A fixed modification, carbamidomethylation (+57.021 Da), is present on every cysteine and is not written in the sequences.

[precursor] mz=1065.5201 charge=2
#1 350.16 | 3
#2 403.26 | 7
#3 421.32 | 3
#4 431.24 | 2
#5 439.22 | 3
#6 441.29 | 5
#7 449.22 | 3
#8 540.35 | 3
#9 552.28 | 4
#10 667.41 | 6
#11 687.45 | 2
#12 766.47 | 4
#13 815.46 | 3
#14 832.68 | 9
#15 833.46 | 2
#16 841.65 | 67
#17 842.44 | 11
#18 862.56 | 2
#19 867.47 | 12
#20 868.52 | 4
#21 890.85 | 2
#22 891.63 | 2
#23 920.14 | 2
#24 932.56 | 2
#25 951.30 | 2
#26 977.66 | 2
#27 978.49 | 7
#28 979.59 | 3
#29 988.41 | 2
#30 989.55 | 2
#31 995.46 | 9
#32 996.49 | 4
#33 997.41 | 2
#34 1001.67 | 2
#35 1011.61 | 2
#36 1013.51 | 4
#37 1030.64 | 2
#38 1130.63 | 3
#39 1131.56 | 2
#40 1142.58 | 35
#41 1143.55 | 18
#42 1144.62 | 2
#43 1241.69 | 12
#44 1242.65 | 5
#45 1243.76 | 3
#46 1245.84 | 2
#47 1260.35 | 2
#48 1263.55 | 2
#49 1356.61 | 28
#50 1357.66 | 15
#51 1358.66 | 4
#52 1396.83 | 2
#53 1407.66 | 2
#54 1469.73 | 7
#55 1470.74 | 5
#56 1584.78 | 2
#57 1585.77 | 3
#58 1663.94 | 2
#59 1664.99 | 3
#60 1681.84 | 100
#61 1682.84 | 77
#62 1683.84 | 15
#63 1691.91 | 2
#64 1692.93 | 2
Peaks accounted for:
* 439.22 = y3+
* 552.28 = y4+
* 667.41 = y5+
* 766.47 = y6+
* 867.47 = y7+
* 995.46 = y8+
* 1142.58 = y9+
* 1241.69 = y10+
* 1356.61 = y11+
* 1469.73 = y12+
* 1681.84 = y14+
* 841.65 = y14++
* 350.16 = b3+
* 449.22 = b4+
* 988.41 = b9+
* 1263.55 = b11+
* 1691.91 = b15+
* 978.49 = y8-NH3+
* 832.68 = y14-H2O++
* 431.24 = b4-H2O+
* 868.52 = y7+ 13C
* 979.59 = y8-NH3+ 13C
* 996.49 = y8+ 13C
* 1143.55 = y9+ 13C
* 1242.65 = y10+ 13C
* 1357.66 = y11+ 13C
* 1470.74 = y12+ 13C
* 1682.84 = y14+ 13C
* 1692.93 = b15+ 13C
Ranked matches: {"EYGVPDIDVFQTVDLYEK": "confident"}
Modified residues: none; Molecular formula: C98H144N20O33; Precursor mass error: +2.4 ppm; Matched intensity: 80%; Bond coverage: 12 of 17; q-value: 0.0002; Protein's organism: Drosophila melanogaster

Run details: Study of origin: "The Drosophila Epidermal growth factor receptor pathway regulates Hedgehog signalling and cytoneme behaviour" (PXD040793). This sample is of Drosophila melanogaster origin. The study asks how the EGFR pathway regulates Hedgehog signalling and cytoneme behaviour in Drosophila epithelia, with a focus on the Hh co-receptor Ihog. To find Ihog-binding proteins, larvae expressing Ihog-RFP or RFP alone were lysed, the tagged proteins were pulled down with RFP-Trap beads, and the co-precipitated proteins were identified by LC-MS/MS. The protease used was trypsin. Instrument and fragmentation method: LTQ Orbitrap Velos, CID. Expect fragment mass errors of up to 0.5 m/z.